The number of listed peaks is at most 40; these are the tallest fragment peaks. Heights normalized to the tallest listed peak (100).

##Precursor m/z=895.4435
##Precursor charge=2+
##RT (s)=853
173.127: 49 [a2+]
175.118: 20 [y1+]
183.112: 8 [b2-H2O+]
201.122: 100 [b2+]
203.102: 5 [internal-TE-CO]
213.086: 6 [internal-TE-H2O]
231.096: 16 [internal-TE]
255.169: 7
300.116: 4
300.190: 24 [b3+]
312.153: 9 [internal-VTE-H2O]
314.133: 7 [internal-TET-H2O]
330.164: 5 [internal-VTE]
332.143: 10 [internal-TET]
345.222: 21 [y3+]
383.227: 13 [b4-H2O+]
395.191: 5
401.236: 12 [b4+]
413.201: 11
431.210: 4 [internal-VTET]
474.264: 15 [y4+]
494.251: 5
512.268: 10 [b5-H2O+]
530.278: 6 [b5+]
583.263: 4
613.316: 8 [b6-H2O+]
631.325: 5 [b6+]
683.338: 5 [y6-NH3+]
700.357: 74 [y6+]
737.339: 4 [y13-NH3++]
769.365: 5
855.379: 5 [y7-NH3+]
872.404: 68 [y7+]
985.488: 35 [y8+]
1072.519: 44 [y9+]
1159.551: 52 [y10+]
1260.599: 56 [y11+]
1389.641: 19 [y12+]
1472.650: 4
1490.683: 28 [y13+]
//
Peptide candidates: {"SLVTETSSLD[Carbamidomethyl]PEEGIR": 0.75, "something unlisted": 0.25}
Observed mass: 1788.872 Da

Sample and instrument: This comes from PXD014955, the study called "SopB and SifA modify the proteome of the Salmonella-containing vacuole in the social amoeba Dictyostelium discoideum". The study's record names Dictyostelium discoideum and Salmonella enterica subsp. enterica serovar Typhimurium str. 14028S. Conditions of this sample: fraction: gel slice 6. Digestion: trypsin. Peptides were fragmented with HCD and the spectra were recorded on Q Exactive.